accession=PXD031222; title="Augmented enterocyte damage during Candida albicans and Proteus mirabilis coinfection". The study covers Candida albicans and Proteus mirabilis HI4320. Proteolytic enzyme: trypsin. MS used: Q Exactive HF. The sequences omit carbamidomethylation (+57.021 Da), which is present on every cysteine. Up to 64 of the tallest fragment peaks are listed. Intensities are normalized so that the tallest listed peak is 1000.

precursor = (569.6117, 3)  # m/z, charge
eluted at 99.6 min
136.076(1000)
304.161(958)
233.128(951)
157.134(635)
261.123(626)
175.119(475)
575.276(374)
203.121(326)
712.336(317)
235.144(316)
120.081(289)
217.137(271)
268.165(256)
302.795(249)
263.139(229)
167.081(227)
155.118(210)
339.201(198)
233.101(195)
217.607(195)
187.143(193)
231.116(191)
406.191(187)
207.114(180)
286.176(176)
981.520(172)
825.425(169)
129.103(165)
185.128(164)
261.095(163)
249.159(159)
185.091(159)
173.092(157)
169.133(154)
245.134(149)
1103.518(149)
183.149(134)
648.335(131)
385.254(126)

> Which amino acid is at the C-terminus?
It is arginine (R).

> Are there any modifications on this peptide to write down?
None to report.

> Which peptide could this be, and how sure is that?
PYVMLYDLHGVDER
Certainty: 0.99

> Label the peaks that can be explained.
136.076	imm Y
304.161	y(2)
233.128	a(2)
261.123	b(2)
175.119	y(1)
575.276	y(5)
203.121	internal VM-CO
712.336	y(6)
235.144	internal YV-CO
217.137	internal ML-CO
263.139	internal YV
231.116	internal VM
825.425	y(7)
245.134	internal ML
1103.518	y(9)

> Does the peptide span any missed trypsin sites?
None were missed.